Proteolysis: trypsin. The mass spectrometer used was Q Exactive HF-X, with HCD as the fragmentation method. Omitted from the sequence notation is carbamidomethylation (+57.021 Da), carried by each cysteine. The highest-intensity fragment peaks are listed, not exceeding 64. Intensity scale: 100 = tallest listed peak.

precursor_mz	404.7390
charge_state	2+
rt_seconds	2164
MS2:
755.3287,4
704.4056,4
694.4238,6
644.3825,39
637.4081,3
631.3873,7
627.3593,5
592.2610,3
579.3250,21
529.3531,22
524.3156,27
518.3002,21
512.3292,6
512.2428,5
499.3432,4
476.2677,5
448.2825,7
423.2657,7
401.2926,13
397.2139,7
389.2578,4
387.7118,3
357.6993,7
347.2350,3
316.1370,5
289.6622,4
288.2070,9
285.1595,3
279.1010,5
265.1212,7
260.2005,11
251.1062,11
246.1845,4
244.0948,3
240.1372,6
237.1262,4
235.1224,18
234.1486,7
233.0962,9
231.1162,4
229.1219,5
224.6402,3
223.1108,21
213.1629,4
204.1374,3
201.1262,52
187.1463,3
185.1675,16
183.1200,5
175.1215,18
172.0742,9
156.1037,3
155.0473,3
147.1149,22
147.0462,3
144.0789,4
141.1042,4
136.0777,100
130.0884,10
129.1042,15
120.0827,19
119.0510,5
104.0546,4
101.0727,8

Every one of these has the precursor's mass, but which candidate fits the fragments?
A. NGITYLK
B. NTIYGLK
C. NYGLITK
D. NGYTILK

It is A, NGITYLK. Count of matched b and y ions: 7 for A, 3 for B, 2 for C and 4 for D.

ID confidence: 99%
Labelled peaks: 147.1149 (y1 +K); 260.2005 (y2 +L); 423.2657 (y3 +Y); 524.3156 (y4 +T); 694.4238 (y6 +GI); 172.0742 (b2 +NG); 285.1595 (b3 +I); 129.1042 (y1-H2O); 130.0884 (y1-NH3); 155.0473 (b2-NH3); 144.0789 (a2); 136.0777 (imm. Y)